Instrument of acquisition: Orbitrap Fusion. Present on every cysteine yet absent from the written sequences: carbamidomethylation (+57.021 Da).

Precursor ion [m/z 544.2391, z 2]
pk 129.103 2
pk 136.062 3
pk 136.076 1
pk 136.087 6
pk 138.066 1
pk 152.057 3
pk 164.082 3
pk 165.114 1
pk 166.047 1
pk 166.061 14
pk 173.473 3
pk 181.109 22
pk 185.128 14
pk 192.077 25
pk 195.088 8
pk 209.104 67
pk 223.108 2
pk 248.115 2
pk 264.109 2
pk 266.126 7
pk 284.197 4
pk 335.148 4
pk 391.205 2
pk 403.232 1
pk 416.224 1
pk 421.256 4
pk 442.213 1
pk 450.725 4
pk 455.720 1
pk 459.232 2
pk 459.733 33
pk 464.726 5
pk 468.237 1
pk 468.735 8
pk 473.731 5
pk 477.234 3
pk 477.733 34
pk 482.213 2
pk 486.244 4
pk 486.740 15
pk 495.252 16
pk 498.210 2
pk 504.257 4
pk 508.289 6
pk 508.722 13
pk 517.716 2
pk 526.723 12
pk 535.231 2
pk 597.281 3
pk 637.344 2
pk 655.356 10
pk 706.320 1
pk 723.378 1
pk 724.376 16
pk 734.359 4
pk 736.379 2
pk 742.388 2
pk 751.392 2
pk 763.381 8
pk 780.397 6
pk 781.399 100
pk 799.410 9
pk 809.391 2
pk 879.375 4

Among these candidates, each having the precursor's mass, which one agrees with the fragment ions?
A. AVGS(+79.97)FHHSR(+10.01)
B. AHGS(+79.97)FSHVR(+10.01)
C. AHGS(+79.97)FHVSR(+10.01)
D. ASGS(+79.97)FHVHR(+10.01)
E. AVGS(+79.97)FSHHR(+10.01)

Option B. Ion types: b and y; matched: 2 for A, 9 for B, 7 for C, 3 for D and 3 for E.

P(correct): 0.99
Annotation: y1 +R(+10.01) 185.13, y2 +V 284.20, y3 +H 421.26, y4 +S 508.29, y5 +F 655.36, y7 +GS(+79.97) 879.38, y8^2 +H 508.72, b2 +AH 209.10, b3 +G 266.13, y5-H2O 637.34, y6-H3PO4 724.38, y7-H3PO4 781.40, y7-H3PO4^2 391.21, y8-H3PO4^2 459.73, b3-H2O 248.12, b4-H3PO4 335.15, b5-H3PO4 482.21, a2 181.11, p-H3PO4^2 495.25, p-H2O^2 535.23, internal HG 195.09